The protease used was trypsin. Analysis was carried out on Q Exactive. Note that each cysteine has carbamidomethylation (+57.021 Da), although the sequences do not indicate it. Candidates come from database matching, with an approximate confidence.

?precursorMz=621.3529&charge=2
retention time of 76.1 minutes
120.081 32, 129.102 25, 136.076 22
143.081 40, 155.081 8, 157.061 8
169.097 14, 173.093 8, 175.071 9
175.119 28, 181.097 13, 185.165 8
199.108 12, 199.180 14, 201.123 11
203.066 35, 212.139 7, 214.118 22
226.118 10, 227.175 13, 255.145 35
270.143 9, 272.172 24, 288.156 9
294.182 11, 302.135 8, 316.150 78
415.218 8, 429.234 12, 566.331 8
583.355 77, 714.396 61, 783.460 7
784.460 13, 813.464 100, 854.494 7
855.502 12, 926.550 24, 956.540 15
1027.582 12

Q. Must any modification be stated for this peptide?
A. The answer is no.

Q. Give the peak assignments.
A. y_1 = 175.119 | y_2 = 272.172 | y_5 = 583.355 | y_6 = 714.396 | y_7 = 813.464 | y_8 = 926.550 | b_2 = 203.066 | b_3 = 316.150 | b_4 = 429.234 | y_2-NH3 = 255.145 | y_5-NH3 = 566.331 | a_2 = 175.071 | a_3 = 288.156 | int. PT-H2O = 181.097 | int. PT = 199.108 | int. LI-CO = 199.180 | int. LI = 227.175

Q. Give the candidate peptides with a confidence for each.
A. SDLIVMPTLPR - near certain

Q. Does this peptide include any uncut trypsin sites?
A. None.